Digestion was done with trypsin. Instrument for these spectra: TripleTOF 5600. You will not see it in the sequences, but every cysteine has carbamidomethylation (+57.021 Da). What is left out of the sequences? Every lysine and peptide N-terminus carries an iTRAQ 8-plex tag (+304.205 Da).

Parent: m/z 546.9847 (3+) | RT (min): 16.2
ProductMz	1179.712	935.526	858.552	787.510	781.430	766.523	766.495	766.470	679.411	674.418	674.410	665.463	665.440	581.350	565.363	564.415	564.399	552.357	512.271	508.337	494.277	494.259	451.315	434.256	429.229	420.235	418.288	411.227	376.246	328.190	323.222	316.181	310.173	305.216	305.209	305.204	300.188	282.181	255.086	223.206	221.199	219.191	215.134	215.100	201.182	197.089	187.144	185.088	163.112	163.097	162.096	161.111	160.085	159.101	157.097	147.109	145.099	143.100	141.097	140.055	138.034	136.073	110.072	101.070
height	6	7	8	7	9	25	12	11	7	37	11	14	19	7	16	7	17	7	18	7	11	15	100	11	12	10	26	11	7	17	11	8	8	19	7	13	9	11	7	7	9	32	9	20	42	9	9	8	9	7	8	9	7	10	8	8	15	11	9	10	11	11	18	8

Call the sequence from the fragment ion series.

From precursor m/z 546.9847 and charge 3+, the neutral mass comes to 1637.932 Da.

The y series is read from the C-terminus and starts from water plus a proton (19.018):
y1 451.315: +432.297 = K(+304.21)
y2 565.363: +114.048 = N
y4 781.430: +216.067 = a gap, perhaps D + T, or E + S
From the last y ion to the intact peptide (MH+): 857.51 = an unread stretch

Take a proton (1.007) as the start and read the b series from the N-terminus:
b1 418.288: +417.281 = L/I with the terminal +304.21
b3 674.418: +256.130 = a mass that would fit Q + Q
b4 787.510: +113.092 = L/I
b5 858.552: +71.042 = A

Together the steps give L<256.130>LA<216.067>NK, with each open stretch written as its mass. L stands for leucine or isoleucine, which have the same mass.

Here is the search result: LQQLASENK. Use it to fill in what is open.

QQ accounts for the 256.130 gap (calc. 256.117).
SE accounts for the 216.067 gap (calc. 216.075).
Its calculated mass is 1637.956 Da, and the precursor gives 1637.932.

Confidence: secure, 99%
What each peak is:
y1	451.315
y2	565.363
y4	781.430
b1	418.288
b3	674.418
b4	787.510
b5	858.552
immonium Q	101.070
whole tag	305.216